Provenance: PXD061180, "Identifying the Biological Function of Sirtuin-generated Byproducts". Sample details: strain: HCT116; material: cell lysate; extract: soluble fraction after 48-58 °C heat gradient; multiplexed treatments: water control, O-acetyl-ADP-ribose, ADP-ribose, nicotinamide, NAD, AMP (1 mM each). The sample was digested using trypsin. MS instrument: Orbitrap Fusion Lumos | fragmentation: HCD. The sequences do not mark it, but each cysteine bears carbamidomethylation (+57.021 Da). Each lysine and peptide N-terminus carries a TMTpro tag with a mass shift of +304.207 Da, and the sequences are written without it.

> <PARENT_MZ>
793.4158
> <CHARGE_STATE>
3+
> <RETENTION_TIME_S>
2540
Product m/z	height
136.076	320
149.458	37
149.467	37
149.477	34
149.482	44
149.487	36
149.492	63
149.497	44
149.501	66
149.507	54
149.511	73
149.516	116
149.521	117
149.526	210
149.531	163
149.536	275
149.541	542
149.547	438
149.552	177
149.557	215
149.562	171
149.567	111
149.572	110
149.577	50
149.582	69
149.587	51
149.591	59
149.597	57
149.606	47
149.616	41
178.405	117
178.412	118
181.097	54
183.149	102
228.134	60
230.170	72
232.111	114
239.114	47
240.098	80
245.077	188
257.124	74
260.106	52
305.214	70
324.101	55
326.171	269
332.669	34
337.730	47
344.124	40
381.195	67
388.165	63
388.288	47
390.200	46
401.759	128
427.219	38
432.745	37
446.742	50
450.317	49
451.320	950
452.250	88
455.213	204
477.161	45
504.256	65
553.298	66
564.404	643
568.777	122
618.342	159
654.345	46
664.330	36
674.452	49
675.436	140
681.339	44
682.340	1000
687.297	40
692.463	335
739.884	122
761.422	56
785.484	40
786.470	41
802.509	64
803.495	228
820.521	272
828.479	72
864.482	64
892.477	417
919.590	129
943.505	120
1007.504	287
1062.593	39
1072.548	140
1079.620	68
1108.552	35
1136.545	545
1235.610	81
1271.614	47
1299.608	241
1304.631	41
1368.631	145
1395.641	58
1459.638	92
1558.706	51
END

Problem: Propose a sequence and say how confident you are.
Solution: M(+15.99)TEPIDEYCVQQLK
Reliability: 0.99
Runners-up: -

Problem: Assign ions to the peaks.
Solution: 451.32 is y1 +K | 564.40 is y2 +L | 692.46 is y3 +Q | 820.52 is y4 +Q | 919.59 is y5 +V | 1079.62 is y6 +C | 452.25 is b1 +M(+15.99) | 553.30 is b2 +T | 682.34 is b3 +E | 892.48 is b5 +PI | 1007.50 is b6 +D | 1136.55 is b7 +E | 1299.61 is b8 +Y | 1459.64 is b9 +C | 1558.71 is b10 +V | 674.45 is y3-H2O | 675.44 is y3-NH3 | 802.51 is y4-H2O | 803.50 is y4-NH3 | 1062.59 is y6-NH3 | 618.34 is b3-CH4SO | 664.33 is b3-H2O | 828.48 is b5-CH4SO | 943.51 is b6-CH4SO | 1072.55 is b7-CH4SO | 1235.61 is b8-CH4SO | 1395.64 is b9-CH4SO | 654.35 is a3 | 864.48 is a5 | 1108.55 is a7 | 1271.61 is a8 | 228.13 is internal VQ | 232.11 is internal CV-CO | 245.08 is internal DE | 257.12 is internal QQ | 260.11 is internal CV | 324.10 is internal YC | 326.17 is internal PID | 388.17 is internal CVQ | 455.21 is internal EPID | 136.08 is imm(Y) | 305.21 is tag ion